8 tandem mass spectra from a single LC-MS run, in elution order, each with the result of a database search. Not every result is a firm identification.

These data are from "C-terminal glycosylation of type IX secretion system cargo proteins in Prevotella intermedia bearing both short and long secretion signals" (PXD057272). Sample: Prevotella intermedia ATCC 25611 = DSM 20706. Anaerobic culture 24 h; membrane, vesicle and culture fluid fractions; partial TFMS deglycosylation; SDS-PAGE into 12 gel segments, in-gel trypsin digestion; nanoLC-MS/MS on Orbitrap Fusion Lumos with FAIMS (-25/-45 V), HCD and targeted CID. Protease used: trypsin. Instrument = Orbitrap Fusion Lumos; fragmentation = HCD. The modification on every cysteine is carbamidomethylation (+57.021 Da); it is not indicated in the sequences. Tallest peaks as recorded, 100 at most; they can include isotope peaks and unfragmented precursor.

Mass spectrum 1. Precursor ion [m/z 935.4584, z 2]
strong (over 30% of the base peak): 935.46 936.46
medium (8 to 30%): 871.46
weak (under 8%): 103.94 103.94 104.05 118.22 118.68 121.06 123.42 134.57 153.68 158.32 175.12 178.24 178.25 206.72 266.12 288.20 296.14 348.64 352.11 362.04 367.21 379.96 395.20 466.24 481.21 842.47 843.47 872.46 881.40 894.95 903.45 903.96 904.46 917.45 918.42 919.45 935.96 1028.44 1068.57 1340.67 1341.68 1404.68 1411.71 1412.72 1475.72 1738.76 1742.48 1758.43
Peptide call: VTGHAGTNE[Methyl]M[Oxidation]PLQTDLR
Estimated probability: 35%
Marked peaks:
p++	935.46
y2+	288.20
y12-CH4SO+	1340.67
y13-CH4SO+	1411.71
y7+	842.47
y13-CH4SO+ iso1	1412.72
p++ iso1	935.96
y12-CH4SO+ iso1	1341.68
y1+	175.12
y7+ iso1	843.47
b4+	395.20
p-CH4SO++	903.45
y12+	1404.68
y13+	1475.72
b9+	881.40
b10+	1028.44
y9-CH4SO+	1068.57
b5+	466.24
a4+	367.21
GHA internal	266.12
TGH internal	296.14
Imm-M	104.05

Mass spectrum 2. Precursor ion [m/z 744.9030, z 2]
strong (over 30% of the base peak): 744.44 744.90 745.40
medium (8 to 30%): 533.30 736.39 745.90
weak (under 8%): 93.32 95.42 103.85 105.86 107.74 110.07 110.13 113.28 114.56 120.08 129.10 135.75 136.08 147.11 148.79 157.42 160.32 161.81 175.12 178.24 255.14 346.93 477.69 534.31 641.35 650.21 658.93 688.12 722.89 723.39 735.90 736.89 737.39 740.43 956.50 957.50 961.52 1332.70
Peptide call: RE[Methyl]VELVTDSGTIR
Estimated probability: 45%
Other candidates: REVE[Methyl]LVTDSGTIR, 45%
The doubt is over which residue is modified.
Marked peaks for the first candidate:
p++	744.90
p++ iso1	745.40
p-NH3++	736.39
p++ iso2	745.90
y5+	533.30
b8+	956.50
p-NH3++ iso1	736.89
y1+	175.12
y5+ iso1	534.31
y12+	1332.70
b8+ iso1	957.50
p-H2O++	735.90
b5+	641.35
p-NH3++ iso2	737.39
b6+	740.43
y9+	961.52

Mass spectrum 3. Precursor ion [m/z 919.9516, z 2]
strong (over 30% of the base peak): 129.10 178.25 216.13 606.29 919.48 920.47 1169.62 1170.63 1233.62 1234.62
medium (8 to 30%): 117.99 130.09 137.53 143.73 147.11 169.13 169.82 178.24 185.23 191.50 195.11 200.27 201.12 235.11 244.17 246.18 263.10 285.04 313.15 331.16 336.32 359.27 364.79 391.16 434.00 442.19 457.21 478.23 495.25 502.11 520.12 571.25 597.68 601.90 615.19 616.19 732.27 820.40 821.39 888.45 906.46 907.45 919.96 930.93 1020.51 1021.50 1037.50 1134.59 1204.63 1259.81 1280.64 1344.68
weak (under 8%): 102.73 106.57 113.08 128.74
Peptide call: none found

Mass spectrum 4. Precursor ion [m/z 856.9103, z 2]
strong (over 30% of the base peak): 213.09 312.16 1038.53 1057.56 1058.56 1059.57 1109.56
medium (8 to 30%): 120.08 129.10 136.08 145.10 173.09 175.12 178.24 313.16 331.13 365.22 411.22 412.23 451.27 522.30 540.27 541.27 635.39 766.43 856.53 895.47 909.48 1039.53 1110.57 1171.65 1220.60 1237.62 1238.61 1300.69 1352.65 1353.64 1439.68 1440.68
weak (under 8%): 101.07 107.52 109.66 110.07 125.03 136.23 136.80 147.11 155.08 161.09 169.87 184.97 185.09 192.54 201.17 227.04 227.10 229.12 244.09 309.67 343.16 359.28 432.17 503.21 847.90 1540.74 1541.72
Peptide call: TATSDQAE[Methyl]EMLAYIR
Estimated probability: 55%
Other candidates: TATSDQAEE[Methyl]MLAYIR, 35%
The doubt is over which residue is modified.
Marked peaks for the first candidate:
y9+	1109.56
y8+	1038.53
y12+	1439.68
y11+	1352.65
y8+ iso1	1039.53
y9+ iso1	1110.57
b2+	173.09
a2+	145.10
y7+	895.47
y3+	451.27
y4+	522.30
y1+	175.12
y6+	766.43
y10+	1237.62
y5+	635.39
y11+ iso1	1353.64
y12+ iso1	1440.68
y10-NH3+	1220.60
Imm-Y	136.08
SDQ internal	331.13
p-H2O++	847.90
y13+	1540.74
TSDQ internal	432.17
DQ internal	244.09
b4-H2O+	343.16
b2-H2O+	155.08
Imm-Q	101.07

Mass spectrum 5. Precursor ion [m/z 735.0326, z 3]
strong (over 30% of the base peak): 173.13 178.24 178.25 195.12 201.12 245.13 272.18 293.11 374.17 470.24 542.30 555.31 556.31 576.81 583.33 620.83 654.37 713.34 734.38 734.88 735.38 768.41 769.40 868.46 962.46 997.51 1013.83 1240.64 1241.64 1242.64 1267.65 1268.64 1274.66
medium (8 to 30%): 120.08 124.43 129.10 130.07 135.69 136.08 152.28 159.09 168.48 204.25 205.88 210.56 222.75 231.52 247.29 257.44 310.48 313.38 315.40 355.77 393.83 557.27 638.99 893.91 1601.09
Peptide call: WLEQYEIPFEVN[Deamidated]ALSAHR
Estimated probability: 85%
Marked peaks:
y7+	769.40
y11+	1241.64
PFE internal	374.17
y11+ iso1	1242.64
a2+	272.18
b7+	962.46
y5+	583.33
y6+	654.37
y4+	470.24
y8+	868.46
y9+	997.51
Imm-W	159.09
b4+	557.27
Imm-Y	136.08
Imm-F	120.08

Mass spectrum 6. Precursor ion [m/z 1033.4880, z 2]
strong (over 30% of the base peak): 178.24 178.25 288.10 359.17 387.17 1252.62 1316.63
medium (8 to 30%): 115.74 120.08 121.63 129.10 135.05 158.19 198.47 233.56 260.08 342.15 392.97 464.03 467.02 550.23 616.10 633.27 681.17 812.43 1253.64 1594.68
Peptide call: [Acetyl]-MNVYTVGM[Oxidation]ATQGFANYLK
Estimated probability: 40%
Marked peaks:
a3+	359.17
b3+	387.17
b2+	288.10
y12-CH4SO+	1252.62
y12+	1316.63
y7+	812.43
b5-H2O+	633.27
b4+	550.23
y1-H2O+	129.10
Imm-F	120.08

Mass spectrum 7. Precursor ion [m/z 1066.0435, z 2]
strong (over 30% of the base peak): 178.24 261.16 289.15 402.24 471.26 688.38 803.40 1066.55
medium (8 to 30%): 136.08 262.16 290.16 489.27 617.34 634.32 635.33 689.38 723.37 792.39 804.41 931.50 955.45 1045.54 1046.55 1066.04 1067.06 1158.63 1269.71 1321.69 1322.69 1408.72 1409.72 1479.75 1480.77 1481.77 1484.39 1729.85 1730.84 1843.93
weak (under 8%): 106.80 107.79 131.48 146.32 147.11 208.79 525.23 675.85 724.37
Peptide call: [Delta:H(2)C(2)]-YVLSYASYINKDAAGGWVK
Estimated probability: 90%
Marked peaks:
a2+	261.16
b2+	289.15
b4-H2O+	471.26
y7+	688.38
y8+	803.40
b3+	402.24
p++ iso1	1066.55
p++	1066.04
b5-H2O+	634.32
y10+	1045.54
b4+	489.27
y13+	1408.72
y13+ iso1	1409.72
b7-H2O+	792.39
y11+	1158.63
b2+ iso1	290.16
a2+ iso1	262.16
y12+	1321.69
y14+	1479.75
y8+ iso1	804.41
y12+ iso1	1322.69
y16+ iso1	1730.84
y16+	1729.85
y10+ iso1	1046.55
Imm-Y	136.08
b6+	723.37
b8-H2O+	955.45
y7+ iso1	689.38
b5-H2O+ iso1	635.33
y9+	931.50
y6+	617.34
b6+ iso1	724.37
y1+	147.11

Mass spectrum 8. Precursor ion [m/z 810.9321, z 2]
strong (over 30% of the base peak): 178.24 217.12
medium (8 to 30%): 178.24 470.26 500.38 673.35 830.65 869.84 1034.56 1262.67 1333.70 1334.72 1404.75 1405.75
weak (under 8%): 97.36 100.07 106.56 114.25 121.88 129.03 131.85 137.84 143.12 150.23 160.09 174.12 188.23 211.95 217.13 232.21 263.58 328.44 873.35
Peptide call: GIIDAILNHSIDAAPT
Estimated probability: 85%
Marked peaks:
y2+	217.12
b14+	1404.75
b14+ iso1	1405.75
b13+	1333.70
b10+	1034.56
b12+	1262.67
b5+	470.26
a2+	143.12